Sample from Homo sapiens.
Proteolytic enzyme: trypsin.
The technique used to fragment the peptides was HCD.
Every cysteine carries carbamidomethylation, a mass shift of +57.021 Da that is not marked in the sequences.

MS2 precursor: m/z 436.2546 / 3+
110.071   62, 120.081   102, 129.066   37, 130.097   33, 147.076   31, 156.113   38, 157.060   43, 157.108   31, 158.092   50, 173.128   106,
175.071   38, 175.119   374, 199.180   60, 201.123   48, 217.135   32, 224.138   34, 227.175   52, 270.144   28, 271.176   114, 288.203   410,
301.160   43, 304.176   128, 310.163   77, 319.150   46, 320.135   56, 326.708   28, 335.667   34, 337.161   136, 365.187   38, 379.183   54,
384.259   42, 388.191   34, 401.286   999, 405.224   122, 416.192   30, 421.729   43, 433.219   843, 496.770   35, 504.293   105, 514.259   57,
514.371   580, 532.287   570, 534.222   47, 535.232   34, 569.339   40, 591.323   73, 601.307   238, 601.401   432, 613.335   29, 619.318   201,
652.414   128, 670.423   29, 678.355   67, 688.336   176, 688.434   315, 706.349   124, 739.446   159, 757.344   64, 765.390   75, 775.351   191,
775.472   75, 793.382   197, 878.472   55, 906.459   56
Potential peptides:
1. RFEVSSSLILR [0.99]
Precursor error: +1.1 ppm
Cleavages seen: 9 of 10
Ions assigned: 175.119 y1; 288.203 y2; 401.286 y3; 514.371 y4; 601.401 y5; 688.434 y6; 775.472 y7; 304.176 b2; 433.219 b3; 532.287 b4; 619.318 b5; 310.163 b5++; 706.349 b6; 793.382 b7; 906.459 b8; 157.108 y1-H2O; 158.092 y1-NH3; 271.176 y2-NH3; 384.259 y3-NH3; 670.423 y6-H2O; 416.192 b3-NH3; 601.307 b5-H2O; 301.160 b5-H2O++; 688.336 b6-H2O; 388.191 b7-H2O++; 405.224 a3; 504.293 a4; 591.323 a5; 678.355 a6; 765.390 a7; 878.472 a8; 147.076 int. SS-CO; 157.060 int. SS-H2O; 173.128 int. SL-CO; 175.071 int. SS; 199.180 int. LI-CO; 201.123 int. SL; 227.175 int. LI; 120.081 imm. F